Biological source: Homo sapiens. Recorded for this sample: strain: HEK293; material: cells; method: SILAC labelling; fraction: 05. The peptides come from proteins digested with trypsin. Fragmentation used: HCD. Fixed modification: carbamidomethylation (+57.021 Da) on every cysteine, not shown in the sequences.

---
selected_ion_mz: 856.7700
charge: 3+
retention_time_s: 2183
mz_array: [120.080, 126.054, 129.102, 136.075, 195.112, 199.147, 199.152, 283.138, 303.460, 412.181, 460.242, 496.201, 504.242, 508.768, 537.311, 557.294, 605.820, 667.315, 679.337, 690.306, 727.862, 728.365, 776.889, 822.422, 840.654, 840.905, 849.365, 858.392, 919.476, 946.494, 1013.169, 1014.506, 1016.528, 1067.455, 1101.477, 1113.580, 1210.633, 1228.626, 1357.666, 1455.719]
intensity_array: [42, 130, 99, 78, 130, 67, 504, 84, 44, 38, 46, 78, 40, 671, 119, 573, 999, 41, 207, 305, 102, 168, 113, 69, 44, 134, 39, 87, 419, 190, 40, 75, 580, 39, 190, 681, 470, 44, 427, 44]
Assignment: KKPPPPDADPANEPPPPGPMPPAPR via the M+1 peak
How sure: 90%
Competing matches: n/a
Molecular formula: C116H179N31O33S; Calculated monoisotopic mass: 2566.3002 Da; Bond coverage: 9 of 24; Species: Homo sapiens; Observed mass: 2567.288 Da (M+1 peak); Order not shown by the fragments: P3-D9, P10-N12, G18-M20, P21-R25
Matched peaks: b2 2+ 129.102, internal PP 195.112, internal PAN 283.138, internal PANE 412.181, y9 2+ 460.242, internal PPDAD 496.201, internal PPPPD 504.242, y10 2+ 508.768, y5 537.311, y11 2+ 557.294, y12 2+ 605.820, b13 2+ 679.337, b14 2+ 727.862, b14 2+ iso1 728.365, y8 822.422, y9 919.476, b9 946.494, y10 1016.528, y11 1113.580, y12 1210.633, b12 1228.626, b13 1357.666